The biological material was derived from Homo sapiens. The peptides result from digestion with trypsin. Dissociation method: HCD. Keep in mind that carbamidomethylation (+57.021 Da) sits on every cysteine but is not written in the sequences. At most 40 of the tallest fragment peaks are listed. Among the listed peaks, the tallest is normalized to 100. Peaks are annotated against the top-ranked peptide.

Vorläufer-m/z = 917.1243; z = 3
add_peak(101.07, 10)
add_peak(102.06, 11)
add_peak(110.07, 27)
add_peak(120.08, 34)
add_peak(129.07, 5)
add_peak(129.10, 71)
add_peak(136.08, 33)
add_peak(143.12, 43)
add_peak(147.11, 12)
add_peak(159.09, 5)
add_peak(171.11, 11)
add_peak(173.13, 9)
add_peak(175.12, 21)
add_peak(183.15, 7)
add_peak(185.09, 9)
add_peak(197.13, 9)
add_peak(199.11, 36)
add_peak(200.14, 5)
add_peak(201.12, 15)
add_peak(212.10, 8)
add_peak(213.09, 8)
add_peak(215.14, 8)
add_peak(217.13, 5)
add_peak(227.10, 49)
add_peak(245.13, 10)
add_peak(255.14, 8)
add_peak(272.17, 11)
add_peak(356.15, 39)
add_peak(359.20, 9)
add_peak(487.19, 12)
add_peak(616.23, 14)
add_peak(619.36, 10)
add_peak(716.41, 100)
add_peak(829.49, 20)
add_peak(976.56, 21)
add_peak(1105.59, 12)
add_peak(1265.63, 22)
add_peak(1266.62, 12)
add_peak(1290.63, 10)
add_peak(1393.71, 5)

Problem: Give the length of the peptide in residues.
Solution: 23 residues long.

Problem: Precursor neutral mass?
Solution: Applying (m/z − 1.00728) × 3 yields 2748.351 Da.

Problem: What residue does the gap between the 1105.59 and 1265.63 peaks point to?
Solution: A residue mass of 160.03, that of cysteine (C) with carbamidomethylation, matches the observed gap of 160.04.

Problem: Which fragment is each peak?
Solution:
  175.12 y1
  272.17 y2
  359.20 y3
  619.36 y5
  716.41 y6
  829.49 y7
  976.56 y8
  1105.59 y9
  1265.63 y10
  1393.71 y11
  171.11 b2
  255.14 y2-NH3
  143.12 a2
  173.13 internal LS-CO
  185.09 internal SP
  197.13 internal VP
  199.11 internal PE-CO
  200.14 internal AK
  201.12 internal LS
  217.13 internal PF-CO
  227.10 internal PE
  245.13 internal PF
  356.15 internal PEE
  487.19 internal PEEM
  616.23 internal PEEME
  102.06 E immonium
  120.08 F immonium

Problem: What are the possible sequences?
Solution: AVPEEMELAKEEKCEFLPFLSPR
How sure: 99%

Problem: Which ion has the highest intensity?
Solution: The peak at m/z 716.41 comes from y6, that is, the last 6 residues (PFLSPR), charge 1+.

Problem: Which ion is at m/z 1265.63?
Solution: m/z 1265.63 corresponds to y10, i.e. the last 10 residues (CEFLPFLSPR), charge 1+.

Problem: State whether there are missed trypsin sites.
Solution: Missed cleavages: 2; C-terminal to K10 and K13.

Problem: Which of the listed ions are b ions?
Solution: b2.